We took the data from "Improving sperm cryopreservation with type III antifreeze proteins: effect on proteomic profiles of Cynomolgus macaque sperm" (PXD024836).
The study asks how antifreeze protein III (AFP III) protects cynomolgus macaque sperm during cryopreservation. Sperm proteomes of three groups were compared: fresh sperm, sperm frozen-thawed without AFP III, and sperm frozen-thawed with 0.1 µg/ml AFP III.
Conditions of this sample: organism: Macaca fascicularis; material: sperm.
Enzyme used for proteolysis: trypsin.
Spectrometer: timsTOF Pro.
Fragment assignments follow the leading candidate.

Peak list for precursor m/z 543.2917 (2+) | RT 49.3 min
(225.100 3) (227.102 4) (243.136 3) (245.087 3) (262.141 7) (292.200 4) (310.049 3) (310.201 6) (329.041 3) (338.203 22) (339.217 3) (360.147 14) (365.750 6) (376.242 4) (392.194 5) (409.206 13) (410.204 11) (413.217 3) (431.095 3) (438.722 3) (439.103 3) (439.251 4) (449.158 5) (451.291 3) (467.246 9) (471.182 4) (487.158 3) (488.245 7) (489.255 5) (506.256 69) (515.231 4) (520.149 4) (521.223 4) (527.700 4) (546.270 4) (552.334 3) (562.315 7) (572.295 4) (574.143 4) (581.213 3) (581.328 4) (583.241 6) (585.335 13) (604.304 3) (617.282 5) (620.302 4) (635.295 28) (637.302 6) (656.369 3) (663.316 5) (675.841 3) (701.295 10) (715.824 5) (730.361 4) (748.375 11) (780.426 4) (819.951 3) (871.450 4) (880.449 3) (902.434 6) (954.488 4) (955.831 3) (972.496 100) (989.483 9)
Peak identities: 227.10 int EP; 262.14 y2; 338.20 b3; 409.21 y3; 451.29 b4; 467.25 int Q[Ammonia-loss]LLE; 488.25 y4-H2O; 506.26 y4; 562.32 b5-H2O; 617.28 y5-H2O; 635.30 y5; 730.36 y6-H2O; 748.38 y6; 954.49 y8-H2O; 972.50 y8
Possible sequences:
1. LQ[Ammonia-loss]LLEPFDK [75%]
Measured neutral mass: 1084.569 Da